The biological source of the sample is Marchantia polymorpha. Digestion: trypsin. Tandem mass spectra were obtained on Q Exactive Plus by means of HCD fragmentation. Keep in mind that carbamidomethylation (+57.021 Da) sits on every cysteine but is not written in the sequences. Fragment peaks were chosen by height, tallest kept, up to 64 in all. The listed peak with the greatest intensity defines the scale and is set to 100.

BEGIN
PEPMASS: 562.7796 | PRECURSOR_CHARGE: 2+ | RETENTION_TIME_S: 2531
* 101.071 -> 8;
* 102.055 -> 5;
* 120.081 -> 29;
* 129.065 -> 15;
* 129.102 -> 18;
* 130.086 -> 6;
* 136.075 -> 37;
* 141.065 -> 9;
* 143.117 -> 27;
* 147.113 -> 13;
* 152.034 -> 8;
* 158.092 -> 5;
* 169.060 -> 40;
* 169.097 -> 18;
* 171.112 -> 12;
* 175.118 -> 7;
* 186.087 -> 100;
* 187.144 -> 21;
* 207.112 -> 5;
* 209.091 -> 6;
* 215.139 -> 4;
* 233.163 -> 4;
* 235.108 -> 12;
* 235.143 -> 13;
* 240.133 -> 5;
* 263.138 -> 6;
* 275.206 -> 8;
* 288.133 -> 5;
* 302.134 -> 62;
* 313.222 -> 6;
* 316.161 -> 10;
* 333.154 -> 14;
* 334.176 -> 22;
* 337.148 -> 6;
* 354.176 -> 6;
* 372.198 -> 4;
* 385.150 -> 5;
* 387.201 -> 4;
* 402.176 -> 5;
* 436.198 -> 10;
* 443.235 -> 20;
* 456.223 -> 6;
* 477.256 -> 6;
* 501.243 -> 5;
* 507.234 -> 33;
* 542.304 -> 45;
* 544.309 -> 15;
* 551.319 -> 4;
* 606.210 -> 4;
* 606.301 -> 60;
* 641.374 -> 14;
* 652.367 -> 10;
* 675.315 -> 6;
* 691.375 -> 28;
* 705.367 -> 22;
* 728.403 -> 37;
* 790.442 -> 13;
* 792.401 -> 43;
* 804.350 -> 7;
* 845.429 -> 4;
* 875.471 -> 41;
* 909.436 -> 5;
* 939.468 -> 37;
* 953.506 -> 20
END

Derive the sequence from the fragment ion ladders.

The neutral mass of the precursor (m/z 562.7796, 2+) is 1123.545 Da.

The y ions, taken from the C-terminus, build up from water plus a proton (19.018):
y1 175.118: +156.100 = R
y3 436.198: +261.080 = a gap that may be C(+57.02) + T, or M(+15.99) + N (this step gives no order)
y4 507.234: +71.036 = A
y5 606.301: +99.067 = V
y6 705.367: +99.066 = V
y7 792.401: +87.034 = S
y8 939.468: +147.067 = F
Intact peptide (MH+) less the final y ion: 185.08 = a gap that may be A + N, or G + Q (this step gives no order)

b ladder (N-terminus first), start = proton (1.007):
b2 186.087: +185.080 = a gap that may be A + N, or G + Q (this step gives no order)
b3 333.154: +147.067 = F

Sequence with mass gaps: [gap 185.080]FSVVA[gap 261.080]R.

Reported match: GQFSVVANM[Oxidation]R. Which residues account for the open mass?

185.080: GQ, 185.080 by calculation
261.080: NM[Oxidation], 261.078 by calculation
Calculated mass 1123.544 Da; observed 1123.545 Da.

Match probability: 0.99
Peak assignments:
101.071 → immonium Q
120.081 → immonium F
158.092 → a2
169.060 → b2-NH3
175.118 → y1
186.087 → b2
333.154 → b3
334.176 → internal-FSV
372.198 → y3-CH4SO
402.176 → b4-H2O
436.198 → y3
443.235 → y4-CH4SO
501.243 → b5-H2O
507.234 → y4
542.304 → y5-CH4SO
606.301 → y5
641.374 → y6-CH4SO
705.367 → y6
728.403 → y7-CH4SO
792.401 → y7
875.471 → y8-CH4SO
939.468 → y8